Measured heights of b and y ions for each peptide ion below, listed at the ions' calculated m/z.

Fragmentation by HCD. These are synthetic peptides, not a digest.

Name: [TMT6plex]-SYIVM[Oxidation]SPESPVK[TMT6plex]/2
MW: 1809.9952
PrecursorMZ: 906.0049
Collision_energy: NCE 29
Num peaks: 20
317.202 31 b1
376.276 84 y1
443.266 3 y6^2
475.344 3 y2
480.266 65 b2
572.397 73 y3
593.350 100 b3
659.429 50 y4
692.418 84 b4
788.472 8 y5
839.453 27 b5
885.524 98 y6
926.485 26 b6
972.556 47 y7
1119.592 17 y8
1152.581 13 b8
1218.660 19 y9
1239.613 11 b9
1331.744 3 y10
1435.734 9 b11

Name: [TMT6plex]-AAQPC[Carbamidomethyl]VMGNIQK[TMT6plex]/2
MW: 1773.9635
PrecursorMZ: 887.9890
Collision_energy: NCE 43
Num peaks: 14
301.207 94 b1
372.244 100 b2
376.276 48 y1
500.303 88 b3
504.334 30 y2
597.356 4 b4
617.418 12 y3
731.461 6 y4
757.386 22 b5
788.483 16 y5
856.455 13 b6
919.523 10 y6
1018.592 5 y7
1275.675 8 y9

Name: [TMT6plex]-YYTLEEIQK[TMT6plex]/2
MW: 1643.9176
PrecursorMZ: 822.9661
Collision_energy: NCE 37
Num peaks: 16
376.276 68 y1
393.234 100 b1
504.334 64 y2
556.297 58 b2
617.418 44 y3
657.345 62 b3
746.461 34 y4
770.429 33 b4
875.504 30 y5
899.471 55 b5
988.588 21 y6
1028.514 72 b6
1089.635 23 y7
1141.598 23 b7
1252.699 22 y8
1269.656 11 b8

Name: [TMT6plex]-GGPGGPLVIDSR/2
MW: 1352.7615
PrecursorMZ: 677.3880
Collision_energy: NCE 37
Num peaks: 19
175.119 10 y1
262.151 100 y2
287.192 7 b1
344.213 10 b2
377.178 3 y3
490.262 2 y4
498.287 5 b4
555.309 23 b5
589.330 2 y5
652.362 2 b6
765.446 19 b7
799.467 2 y7
856.489 2 y8
864.514 12 b8
913.510 2 y9
977.598 3 b9
1010.563 4 y10
1067.584 3 y11
1092.625 17 b10

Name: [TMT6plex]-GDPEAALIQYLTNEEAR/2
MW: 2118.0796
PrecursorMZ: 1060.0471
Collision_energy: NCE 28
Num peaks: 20
175.119 4 y1
246.156 7 y2
375.199 2 y3
402.219 100 b2
628.314 6 b4
699.351 6 b5
719.332 4 y6
770.388 9 b6
832.416 3 y7
883.472 8 b7
995.479 6 y8
996.556 6 b8
1123.538 7 y9
1236.622 7 y10
1287.678 4 b10
1349.706 6 y11
1400.762 3 b11
1420.743 4 y12
1491.780 4 y13
1717.875 30 y15

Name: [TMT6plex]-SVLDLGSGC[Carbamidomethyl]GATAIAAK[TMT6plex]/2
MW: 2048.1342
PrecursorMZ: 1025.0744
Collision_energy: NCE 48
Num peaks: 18
317.202 100 b1
376.276 27 y1
416.271 58 b2
447.313 20 y2
518.350 18 y3
529.355 21 b3
631.434 6 y4
644.382 98 b4
702.471 4 y5
757.466 11 b5
803.519 1 y6
814.487 9 b6
874.556 1 y7
901.519 4 b7
958.541 3 b8
1118.571 1 b9
1175.593 3 b10
1246.630 2 b11

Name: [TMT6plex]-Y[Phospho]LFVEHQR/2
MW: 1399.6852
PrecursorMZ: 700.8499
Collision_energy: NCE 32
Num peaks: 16
175.119 77 y1
303.178 30 y2
440.236 100 y3
473.200 43 b1
549.765 19 b6^2
569.279 41 y4
586.284 22 b2
613.794 26 b7^2
668.347 16 y5
733.352 35 b3
815.416 17 y6
832.421 54 b4
928.500 18 y7
961.463 56 b5
1098.522 13 b6
1226.581 14 b7

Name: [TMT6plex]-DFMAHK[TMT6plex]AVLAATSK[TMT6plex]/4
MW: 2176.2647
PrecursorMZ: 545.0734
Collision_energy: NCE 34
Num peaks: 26
232.158 1 y2^2
282.681 3 y3^2
345.197 2 b1
376.276 14 y1
396.892 46 b6^3
416.205 11 b5^2
420.571 100 b7^3
453.593 67 b8^3
463.308 28 y2
491.288 37 b9^3
514.967 27 b10^3
538.646 8 b11^3
564.355 29 y3
572.329 1 b12^3
594.834 4 b6^2
623.306 3 b3
630.352 7 b7^2
635.393 19 y4
673.942 3 y9^2
679.886 8 b8^2
694.343 9 b4
706.430 16 y5
736.428 6 b9^2
771.947 5 b10^2
807.466 3 b11^2
819.514 9 y6